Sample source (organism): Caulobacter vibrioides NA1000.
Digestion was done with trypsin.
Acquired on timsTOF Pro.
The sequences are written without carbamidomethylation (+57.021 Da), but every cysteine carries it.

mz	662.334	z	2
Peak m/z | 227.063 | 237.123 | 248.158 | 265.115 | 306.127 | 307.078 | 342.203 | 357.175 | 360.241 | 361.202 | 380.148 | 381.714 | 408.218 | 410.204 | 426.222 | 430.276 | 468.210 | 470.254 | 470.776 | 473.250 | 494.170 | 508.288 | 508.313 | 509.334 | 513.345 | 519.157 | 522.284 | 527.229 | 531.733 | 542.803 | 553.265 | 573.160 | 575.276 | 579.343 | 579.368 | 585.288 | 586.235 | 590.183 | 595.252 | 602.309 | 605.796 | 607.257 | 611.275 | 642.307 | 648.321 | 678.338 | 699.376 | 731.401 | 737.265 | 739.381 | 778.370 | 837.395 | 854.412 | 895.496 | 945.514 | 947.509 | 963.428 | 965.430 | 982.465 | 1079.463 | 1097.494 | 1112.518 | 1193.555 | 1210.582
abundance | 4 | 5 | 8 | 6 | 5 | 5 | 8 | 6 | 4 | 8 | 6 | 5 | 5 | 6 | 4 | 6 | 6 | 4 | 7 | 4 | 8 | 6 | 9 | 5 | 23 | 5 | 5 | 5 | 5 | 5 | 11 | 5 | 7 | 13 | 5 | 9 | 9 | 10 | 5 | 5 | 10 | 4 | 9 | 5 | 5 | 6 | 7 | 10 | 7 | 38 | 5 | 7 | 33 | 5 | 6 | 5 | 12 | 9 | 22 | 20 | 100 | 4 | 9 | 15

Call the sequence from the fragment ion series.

For the precursor at m/z 662.334 in charge state 2+, the neutral mass is 1322.653 Da.

y ions in order from the C-terminus, measured from water plus a proton (19.018):
y2 248.158: +229.140 = possibly K + T (order not shown)
y4 508.313: +260.155 = possibly F + L/I (order not shown)
y5 579.343: +71.030 = A
y6 739.381: +160.038 = C(+57.02)
y7 854.412: +115.031 = D
y8 982.465: +128.053 = Q
y9 1097.494: +115.029 = D
y10 1210.582: +113.088 = L/I
Subtracting the last y ion from MH+: 113.08 = L/I

The b ladder begins at 1.007 (a proton) and is read from the N-terminus:
b? 342.203: +341.196 = unidentified residues
b? 470.254: +128.051 = Q
b? 585.288: +115.034 = D
b? 963.428: +378.140 = unidentified residues
Subtracting water and the last b ion from MH+: 342.22 = unidentified residues

Given the precursor mass, the b ion at 963.428 and the y ion at 508.313 break bonds that are 147.07 apart: F
Given the precursor mass, the b ion at 963.428 and the y ion at 248.158 break bonds that are 113.08 apart: L/I

Putting the steps together: LLDQDCAFL<229.140>. This is not a full sequence. L = Leu or Ile.

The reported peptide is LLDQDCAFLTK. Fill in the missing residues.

229.140 Da is TK, whose residues add up to 229.143.
The peptide's calculated mass is 1322.654 Da.

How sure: 99%
Assigned peaks:
y2: 248.158
b3: 342.203
int(LDQ): 357.175
b4: 470.254
int(DCAF): 494.170
y4: 508.313
y5: 579.343
b5: 585.288
y10(2+): 605.796
y6: 739.381
y7-NH3: 837.395
y7: 854.412
b8: 963.428
y8-NH3: 965.430
y8: 982.465
y9-H2O: 1079.463
y9: 1097.494
y10-NH3: 1193.555
y10: 1210.582